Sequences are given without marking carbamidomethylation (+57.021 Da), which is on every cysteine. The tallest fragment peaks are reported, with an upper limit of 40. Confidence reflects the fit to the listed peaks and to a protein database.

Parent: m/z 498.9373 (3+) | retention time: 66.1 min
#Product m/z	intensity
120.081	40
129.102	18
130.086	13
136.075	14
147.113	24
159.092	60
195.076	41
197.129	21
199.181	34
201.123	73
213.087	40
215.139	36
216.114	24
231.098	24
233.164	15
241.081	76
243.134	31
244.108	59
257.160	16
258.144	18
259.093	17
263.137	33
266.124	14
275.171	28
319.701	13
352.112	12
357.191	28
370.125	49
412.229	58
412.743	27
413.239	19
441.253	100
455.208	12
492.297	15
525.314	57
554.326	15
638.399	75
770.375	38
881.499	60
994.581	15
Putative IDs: {"EEELLGWLLHQK": "near certain, 99%"}
Mods: none
Molecular formula: C69H107N17O20
Cleavages seen: 9 of 11
Source protein: Thioredoxin domain-containing protein (PSYICH_LOCUS13822, A0A9P0DBS1)
Position in protein: 555-566
Taxon: Psylliodes chrysocephalus
Precursor neutral mass: 1493.790 Da
Order not fixed by the main ion series: E3-L4
Annotation: 147.11 y1; 275.17 y2; 412.23 y3; 525.31 y4; 638.40 y5; 319.70 y5 2+; 412.74 y6 2+; 881.50 y7; 441.25 y7 2+; 994.58 y8; 259.09 b2; 129.10 y1-H2O; 130.09 y1-NH3; 257.16 y2-H2O; 258.14 y2-NH3; 241.08 b2-H2O; 370.13 b3-H2O; 231.10 a2; 215.14 int. EL-CO; 216.11 int. GW-CO; 243.13 int. EL; 244.11 int. GW; 266.12 int. HQ; 357.19 int. LGW; 413.24 int. ELLG; 159.09 imm W

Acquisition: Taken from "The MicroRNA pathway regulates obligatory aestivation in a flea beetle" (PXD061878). The sample was taken from Psylliodes chrysocephalus. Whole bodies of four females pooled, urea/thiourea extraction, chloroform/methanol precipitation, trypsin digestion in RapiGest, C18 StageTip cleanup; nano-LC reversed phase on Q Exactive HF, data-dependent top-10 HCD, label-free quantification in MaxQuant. The sample: material: whole body, adult females (pool of 4). For digestion, trypsin was used. The technique used to fragment the peptides was HCD.